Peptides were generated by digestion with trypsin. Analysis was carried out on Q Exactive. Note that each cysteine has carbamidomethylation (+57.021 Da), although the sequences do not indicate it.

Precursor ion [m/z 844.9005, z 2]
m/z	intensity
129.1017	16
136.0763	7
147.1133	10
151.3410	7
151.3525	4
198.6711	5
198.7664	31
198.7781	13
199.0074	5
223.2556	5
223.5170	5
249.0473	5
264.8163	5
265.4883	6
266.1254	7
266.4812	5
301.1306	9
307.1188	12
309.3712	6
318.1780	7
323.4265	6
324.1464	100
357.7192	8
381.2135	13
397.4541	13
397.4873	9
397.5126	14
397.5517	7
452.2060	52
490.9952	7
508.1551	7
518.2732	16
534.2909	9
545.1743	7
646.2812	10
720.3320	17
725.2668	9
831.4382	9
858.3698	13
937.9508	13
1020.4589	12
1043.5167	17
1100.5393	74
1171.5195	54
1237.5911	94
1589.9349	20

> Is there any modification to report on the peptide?
Modifications to report: none.

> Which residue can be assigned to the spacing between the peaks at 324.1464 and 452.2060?
Gap: 128.0596 | Match: glutamine (Q) | Residue mass: 128.0586

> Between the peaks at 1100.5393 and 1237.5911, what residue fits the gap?
The interval measures 137.0518 and matches histidine (H), residue mass 137.0589.

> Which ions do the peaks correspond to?
y1-H2O+: 129.1017
imm Y: 136.0763
y1+: 147.1133
int HQ: 266.1254
int HY: 301.1306
b2+: 324.1464
y3+: 381.2135
b3+: 452.2060
y4+: 518.2732
b5+: 646.2812
y7+: 831.4382
b7+: 858.3698
y9+: 1043.5167
y10+: 1100.5393
b10+: 1171.5195
y11+: 1237.5911

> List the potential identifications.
{"WHQHGPDELAHYAK": 0.99}

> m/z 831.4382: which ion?
That peak, m/z 831.4382, is y7+: the last 7 residues (ELAHYAK), charge 1+.

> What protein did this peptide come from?
Glycine--tRNA ligase (glyQS, A0AAE6M5W0, Treponema phagedenis), residues 239 to 252.

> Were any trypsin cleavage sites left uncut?
No, none.

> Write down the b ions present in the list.
b2, b3, b5, b7 and b10.